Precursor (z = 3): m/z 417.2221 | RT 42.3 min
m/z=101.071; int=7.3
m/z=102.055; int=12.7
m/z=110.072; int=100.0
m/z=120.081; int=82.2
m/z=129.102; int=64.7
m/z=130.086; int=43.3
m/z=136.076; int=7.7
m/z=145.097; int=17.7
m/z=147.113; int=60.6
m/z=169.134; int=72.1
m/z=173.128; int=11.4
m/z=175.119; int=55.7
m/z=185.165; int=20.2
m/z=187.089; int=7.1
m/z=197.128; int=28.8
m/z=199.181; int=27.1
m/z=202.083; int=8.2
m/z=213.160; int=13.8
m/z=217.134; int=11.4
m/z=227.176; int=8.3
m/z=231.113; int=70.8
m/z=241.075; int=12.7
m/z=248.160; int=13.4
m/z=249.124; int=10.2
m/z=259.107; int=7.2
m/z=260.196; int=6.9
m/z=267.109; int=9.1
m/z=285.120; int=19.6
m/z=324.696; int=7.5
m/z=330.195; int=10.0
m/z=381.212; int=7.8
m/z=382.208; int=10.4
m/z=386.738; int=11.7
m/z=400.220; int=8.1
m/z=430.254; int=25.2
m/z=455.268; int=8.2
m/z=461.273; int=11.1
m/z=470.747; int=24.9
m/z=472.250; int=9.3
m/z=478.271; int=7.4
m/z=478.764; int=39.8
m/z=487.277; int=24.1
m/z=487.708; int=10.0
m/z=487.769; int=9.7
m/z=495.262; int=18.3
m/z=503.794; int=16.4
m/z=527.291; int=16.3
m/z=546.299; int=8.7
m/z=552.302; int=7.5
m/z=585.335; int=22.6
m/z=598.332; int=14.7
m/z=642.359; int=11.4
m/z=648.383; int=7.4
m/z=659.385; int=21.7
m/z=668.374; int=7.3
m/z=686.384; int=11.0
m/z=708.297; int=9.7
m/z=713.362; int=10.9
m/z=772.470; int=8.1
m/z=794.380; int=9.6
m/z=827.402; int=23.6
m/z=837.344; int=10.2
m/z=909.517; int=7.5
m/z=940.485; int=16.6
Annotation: 147.11 = y1 +K, 546.30 = y4 +RNE, 659.39 = y5 +I, 330.20 = y5^2, 772.47 = y6 +L, 386.74 = y6^2, 430.25 = y7^2 +S, 487.28 = y8^2 +N, 129.10 = y1-H2O, 130.09 = y1-NH3, 187.09 = y3-NH3^2, 642.36 = y5-NH3, 478.27 = y8-H2O^2, 478.76 = y8-NH3^2, 552.30 = y9-NH3^2, 259.11 = b2-H2O, 102.06 = a1, 249.12 = a2, 120.08 = immonium F
Leading candidate: EFNSLIRNEK
Posterior probability: 99%
Next best: none in contention
Mods: none | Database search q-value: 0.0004 | From protein: Plasma membrane calcium-transporting ATPase 4 (Atp2b4, Q6Q477) | Protein positions: 727-736 | Neutral mass: 1248.644 Da | Order taken from the database: E1-F2, R7-E9

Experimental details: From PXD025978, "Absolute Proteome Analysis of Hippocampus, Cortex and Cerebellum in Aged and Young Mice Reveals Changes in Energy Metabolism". Sample species: Mus musculus. Sample conditions: strain: C57BL/10J; extract: SDS lysate, MED FASP LysC and trypsin digest. The peptides result from digestion with trypsin. Recorded with HCD fragmentation (instrument: Q Exactive HF).